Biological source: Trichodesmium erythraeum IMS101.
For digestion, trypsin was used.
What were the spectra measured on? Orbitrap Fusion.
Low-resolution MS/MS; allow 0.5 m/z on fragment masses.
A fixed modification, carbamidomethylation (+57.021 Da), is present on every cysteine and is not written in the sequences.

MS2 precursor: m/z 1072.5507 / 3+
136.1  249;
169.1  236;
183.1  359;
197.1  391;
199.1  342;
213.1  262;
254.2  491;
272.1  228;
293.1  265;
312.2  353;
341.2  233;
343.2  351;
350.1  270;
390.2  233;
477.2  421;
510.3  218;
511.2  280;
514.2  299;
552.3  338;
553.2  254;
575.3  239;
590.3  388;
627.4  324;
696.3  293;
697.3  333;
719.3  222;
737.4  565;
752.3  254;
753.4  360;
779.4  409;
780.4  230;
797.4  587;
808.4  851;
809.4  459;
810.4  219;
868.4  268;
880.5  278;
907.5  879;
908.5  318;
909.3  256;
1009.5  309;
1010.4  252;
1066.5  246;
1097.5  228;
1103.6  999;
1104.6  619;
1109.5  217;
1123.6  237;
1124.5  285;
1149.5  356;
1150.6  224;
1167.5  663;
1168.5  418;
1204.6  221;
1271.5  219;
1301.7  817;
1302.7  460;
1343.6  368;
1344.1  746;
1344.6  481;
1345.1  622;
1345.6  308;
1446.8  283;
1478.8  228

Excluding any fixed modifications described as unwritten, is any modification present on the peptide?
No.

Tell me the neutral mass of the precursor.
First m/z − 1.00728, then × 3: 3214.630 Da.

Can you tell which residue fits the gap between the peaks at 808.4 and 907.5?
The two peaks differ by 99.1; this matches valine (V), residue mass 99.1.

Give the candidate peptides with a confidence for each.
ISAVPFHQWTPDVYEGSPTPVVAFLSVGSK (confident)

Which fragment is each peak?
y11 at 1103.6; y9 at 907.5; y8 at 808.4; y13 at 1301.7; b10 at 1167.5; y11 13C at 1104.6; y7 at 737.4; y13 13C at 1302.7; y8 13C at 809.4; y5 at 477.2; y6 at 590.3; b2-H2O at 183.1; b10-H2O at 1149.5; y11^2+ at 552.3; y9 13C at 908.5; b8 at 880.5; b7 at 752.3; imm. Y at 136.1; b9 at 1066.5; y4 at 390.2; b3 at 272.1; b13 at 1478.8; b10-H2O 13C at 1150.6; y7-H2O at 719.3; y12 or b22^2+ at 1204.6

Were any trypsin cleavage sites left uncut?
No.

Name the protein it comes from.
NAD(P)H-quinone oxidoreductase subunit 2 (ndhB, Q111U1), residues 229 to 258.

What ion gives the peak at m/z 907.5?
It is y9 at m/z 907.5: the last 9 residues (VAFLSVGSK), charge 1+.

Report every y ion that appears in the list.
y4, y5, y6, y7, y8, y9, y11 and y13.